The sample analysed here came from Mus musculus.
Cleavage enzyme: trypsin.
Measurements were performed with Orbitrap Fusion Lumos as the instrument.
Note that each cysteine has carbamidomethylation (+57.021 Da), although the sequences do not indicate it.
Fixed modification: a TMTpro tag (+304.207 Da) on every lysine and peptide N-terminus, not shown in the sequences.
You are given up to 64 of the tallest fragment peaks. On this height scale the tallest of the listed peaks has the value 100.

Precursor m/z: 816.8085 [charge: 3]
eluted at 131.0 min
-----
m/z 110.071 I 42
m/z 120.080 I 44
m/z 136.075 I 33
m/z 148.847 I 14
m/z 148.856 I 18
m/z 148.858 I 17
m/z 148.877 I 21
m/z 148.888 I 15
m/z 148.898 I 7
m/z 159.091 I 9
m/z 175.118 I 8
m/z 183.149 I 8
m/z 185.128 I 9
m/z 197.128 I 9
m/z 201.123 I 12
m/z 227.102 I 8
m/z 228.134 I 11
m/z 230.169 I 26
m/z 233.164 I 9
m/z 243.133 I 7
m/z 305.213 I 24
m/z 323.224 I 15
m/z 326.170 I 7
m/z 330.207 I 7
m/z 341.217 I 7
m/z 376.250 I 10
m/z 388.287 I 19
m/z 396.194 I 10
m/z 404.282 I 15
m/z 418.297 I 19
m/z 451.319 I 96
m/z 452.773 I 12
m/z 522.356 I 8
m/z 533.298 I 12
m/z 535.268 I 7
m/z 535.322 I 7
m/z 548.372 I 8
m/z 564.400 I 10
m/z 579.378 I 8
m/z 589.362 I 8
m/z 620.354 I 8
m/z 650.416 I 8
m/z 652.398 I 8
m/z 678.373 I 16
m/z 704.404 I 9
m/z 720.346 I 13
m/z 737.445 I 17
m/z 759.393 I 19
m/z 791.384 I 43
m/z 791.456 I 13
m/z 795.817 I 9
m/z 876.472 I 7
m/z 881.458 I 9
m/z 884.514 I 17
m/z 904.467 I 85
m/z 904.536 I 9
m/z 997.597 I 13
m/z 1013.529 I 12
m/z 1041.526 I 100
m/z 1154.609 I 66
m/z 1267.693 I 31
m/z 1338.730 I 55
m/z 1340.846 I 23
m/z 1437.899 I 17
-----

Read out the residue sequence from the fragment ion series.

Precursor (3+) at m/z 816.8085: neutral mass 2447.404 Da.

y ions, from the C-terminus, starting at water plus a proton (19.018):
y1 451.319: +432.301 = K(+304.21)
y2 579.378: +128.059 = Q
y3 650.416: +71.038 = A
y4 737.445: +87.029 = S
y5 884.514: +147.069 = F
y6 997.597: +113.083 = L/I
From the final y ion to the whole peptide (MH+): 1450.81 = residues not identified by this step

Take a proton (1.007) as the start and read the b series from the N-terminus:
b2 535.268: +534.261 = a gap consistent with D + D, after taking off the terminal +304.21
b4 720.346: +185.078 = a mass that would fit A + N, or G + Q
b5 791.384: +71.038 = A
b6 904.467: +113.083 = L/I
b7 1041.526: +137.059 = H
b8 1154.609: +113.083 = L/I
b9 1267.693: +113.084 = L/I
b10 1338.730: +71.037 = A

Across the two ladders, b 1338.730 to the complement of y 997.597: 113.09 = L/I

Reading, N- to C-terminus: <gap 534.261><gap 185.078>ALHLLALLFSAQK (unresolved stretches are given as masses). Leu and Ile weigh the same, so both are written L.

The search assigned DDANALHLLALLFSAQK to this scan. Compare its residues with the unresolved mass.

534.261 = (tmtpro)-DD (calculated 534.261)
185.078 = AN (calculated 185.080)
The whole peptide comes to 2447.403 Da, against 2447.404 measured.

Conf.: near certain, 99%
Marked peaks: 451.319: y1, 579.378: y2, 650.416: y3, 737.445: y4, 884.514: y5, 997.597: y6, 535.268: b2, 720.346: b4, 791.384: b5, 904.467: b6, 1041.526: b7, 1154.609: b8, 1267.693: b9, 1338.730: b10, 876.472: a6, 1013.529: a7, 185.128: internal AL, 110.071: imm. H, 120.080: imm. F, 305.213: tag ion